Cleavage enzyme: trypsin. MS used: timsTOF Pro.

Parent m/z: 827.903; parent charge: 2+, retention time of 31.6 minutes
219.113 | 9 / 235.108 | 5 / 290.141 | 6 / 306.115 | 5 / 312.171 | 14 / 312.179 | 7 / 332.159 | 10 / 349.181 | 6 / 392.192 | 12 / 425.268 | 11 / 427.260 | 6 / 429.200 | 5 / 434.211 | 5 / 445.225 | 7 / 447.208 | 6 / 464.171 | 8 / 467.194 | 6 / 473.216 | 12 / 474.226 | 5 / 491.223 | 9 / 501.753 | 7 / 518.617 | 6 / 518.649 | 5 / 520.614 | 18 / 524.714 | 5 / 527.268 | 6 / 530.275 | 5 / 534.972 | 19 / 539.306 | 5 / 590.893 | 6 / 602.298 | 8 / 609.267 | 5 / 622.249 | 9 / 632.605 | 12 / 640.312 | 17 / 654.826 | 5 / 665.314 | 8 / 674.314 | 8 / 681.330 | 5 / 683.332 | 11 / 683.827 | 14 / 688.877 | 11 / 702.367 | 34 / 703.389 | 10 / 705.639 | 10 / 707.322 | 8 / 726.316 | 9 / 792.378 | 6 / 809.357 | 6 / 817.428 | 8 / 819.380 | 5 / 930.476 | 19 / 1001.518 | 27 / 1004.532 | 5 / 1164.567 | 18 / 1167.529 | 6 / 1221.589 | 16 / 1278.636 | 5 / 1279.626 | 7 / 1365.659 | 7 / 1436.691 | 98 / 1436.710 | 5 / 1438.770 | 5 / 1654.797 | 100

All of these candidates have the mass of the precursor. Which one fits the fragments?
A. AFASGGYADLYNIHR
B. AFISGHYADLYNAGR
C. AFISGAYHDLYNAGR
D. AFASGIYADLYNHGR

A

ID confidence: firm
Fragment assignments:
b2+ 219.11
int YA 235.11
y2+ 312.18
y3+ 425.27
b5+ 434.21
b6-H2O+ 473.22
b6+ 491.22
y4+ 539.31
y10-H2O++ 602.30
y12-H2O++ 674.31
y12++ 683.33
y5+ 702.37
b8-H2O+ 707.32
y14++ 792.38
precursor-NH3++ 819.38
y7+ 930.48
y8+ 1001.52
y9+ 1164.57
y10+ 1221.59
y11+ 1278.64
y12+ 1365.66
y13+ 1436.69
precursor+ 1654.80